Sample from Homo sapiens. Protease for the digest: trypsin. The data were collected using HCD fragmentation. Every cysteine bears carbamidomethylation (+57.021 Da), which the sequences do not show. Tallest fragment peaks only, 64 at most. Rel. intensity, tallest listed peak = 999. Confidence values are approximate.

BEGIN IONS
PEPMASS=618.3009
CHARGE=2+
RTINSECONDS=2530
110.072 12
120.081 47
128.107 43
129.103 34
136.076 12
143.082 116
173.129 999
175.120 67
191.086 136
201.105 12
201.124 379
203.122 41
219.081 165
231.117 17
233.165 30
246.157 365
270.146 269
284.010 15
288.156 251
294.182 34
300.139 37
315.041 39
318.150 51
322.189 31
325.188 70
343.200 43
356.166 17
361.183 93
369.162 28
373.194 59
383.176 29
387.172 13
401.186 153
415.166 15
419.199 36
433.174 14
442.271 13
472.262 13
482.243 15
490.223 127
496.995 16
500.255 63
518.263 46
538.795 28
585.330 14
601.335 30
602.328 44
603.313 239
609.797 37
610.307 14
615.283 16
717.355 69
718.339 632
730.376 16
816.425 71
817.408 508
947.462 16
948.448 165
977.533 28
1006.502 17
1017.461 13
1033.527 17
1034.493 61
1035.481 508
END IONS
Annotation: 175.120 is y1 +R, 246.157 is y2 +A, 361.183 is y3 +D, 490.223 is y4 +Q[+0.9840], 603.313 is y5 +L, 718.339 is y6 +D, 817.408 is y7 +V, 948.448 is y8 +M, 1035.481 is y9 +S, 201.124 is b2 +SL, 288.156 is b3 +S, 419.199 is b4 +M, 518.263 is b5 +V, 1017.461 is y9-H2O, 270.146 is b3-H2O, 401.186 is b4-H2O, 500.255 is b5-H2O, 615.283 is b6-H2O, 173.129 is a2, 191.086 is int. SM-CO, 203.122 is int. MV-CO, 219.081 is int. SM, 231.117 is int. MV, 300.139 is int. SMV-H2O, 318.150 is int. SMV, 433.174 is int. SMVD
Sequence: SLSMVDLQ[+0.9840]DAR
P(correct): 0.99
Alternative assignments: none in contention
Mods: deamidation on Q8 | Mass error: +0.7 ppm | Share of listed intensity explained: 82% | Bond coverage: 9 of 10 | Source protein: Disabled homolog 2-interacting protein (DAB2IP, Q5VWQ8) | Order taken from the database: S1-L2